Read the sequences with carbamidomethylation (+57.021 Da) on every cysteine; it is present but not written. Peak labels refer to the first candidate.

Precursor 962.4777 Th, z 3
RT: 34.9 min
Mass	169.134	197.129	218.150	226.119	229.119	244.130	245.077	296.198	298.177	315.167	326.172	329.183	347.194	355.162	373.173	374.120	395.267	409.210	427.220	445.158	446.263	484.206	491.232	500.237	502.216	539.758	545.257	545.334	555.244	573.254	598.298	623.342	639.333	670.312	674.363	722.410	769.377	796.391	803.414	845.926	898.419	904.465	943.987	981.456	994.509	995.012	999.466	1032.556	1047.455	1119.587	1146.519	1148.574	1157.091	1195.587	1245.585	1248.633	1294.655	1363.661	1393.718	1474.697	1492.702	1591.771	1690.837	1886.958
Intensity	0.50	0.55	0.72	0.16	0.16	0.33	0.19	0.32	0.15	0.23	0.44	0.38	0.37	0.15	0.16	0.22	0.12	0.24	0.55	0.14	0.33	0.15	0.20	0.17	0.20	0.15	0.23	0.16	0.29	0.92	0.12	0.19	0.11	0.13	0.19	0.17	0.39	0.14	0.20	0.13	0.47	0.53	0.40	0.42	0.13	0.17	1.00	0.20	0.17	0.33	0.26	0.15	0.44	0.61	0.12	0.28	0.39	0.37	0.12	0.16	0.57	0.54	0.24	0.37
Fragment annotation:
218.150 → y2
347.194 → y3
446.263 → y4
545.334 → y5
803.414 → y7
904.465 → y8
1032.556 → y9
1119.587 → y10
1248.633 → y11
1363.661 → y12
1492.702 → y13
1591.771 → y14
796.391 → y14(2+)
1690.837 → y15
845.926 → y15(2+)
1886.958 → y17
943.987 → y17(2+)
994.509 → y18(2+)
1157.091 → y21(2+)
244.130 → b2
373.173 → b3
502.216 → b4
573.254 → b5
670.312 → b6
769.377 → b7
898.419 → b8
999.466 → b9
500.237 → b9(2+)
1195.587 → b11
598.298 → b11(2+)
1294.655 → b12
1393.718 → b13
329.183 → y3-H2O
1474.697 → y13-H2O
1148.574 → y21-NH3(2+)
226.119 → b2-H2O
355.162 → b3-H2O
484.206 → b4-H2O
555.244 → b5-H2O
981.456 → b9-H2O
491.232 → b9-H2O(2+)
539.758 → b10-H2O(2+)
545.257 → a5
169.134 → internal PV-CO
197.129 → internal PV
229.119 → internal VE
245.077 → internal DE
296.198 → internal PVV
298.177 → internal TPV
326.172 → internal PVE
374.120 → internal DEE
395.267 → internal PVVV
427.220 → internal PVET
445.158 → internal DEEA
623.342 → internal PVETPV
639.333 → internal PVVVED
995.012 → y18(2+) 13C
Best match: KDEEAPVETPVVVEDESKTEEVVEAK (very strong, 99%)
PTMs: none
Formula: C123H201N29O50
Monoisotopic mass: 2884.4077 Da
Precursor mass error: +1.2 ppm
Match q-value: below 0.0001
Protein match: Cytosolic calcium-binding protein 1 (CCaP1, Q9SXE9)
Order taken from the database: K1-D2, P10-V11, A25-K26

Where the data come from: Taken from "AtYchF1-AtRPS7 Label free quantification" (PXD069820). Sample organism: Arabidopsis thaliana. Sample conditions: material: whole seedlings; time: 11 days old. Cleaved with trypsin. Measured on Orbitrap Fusion Lumos (HCD).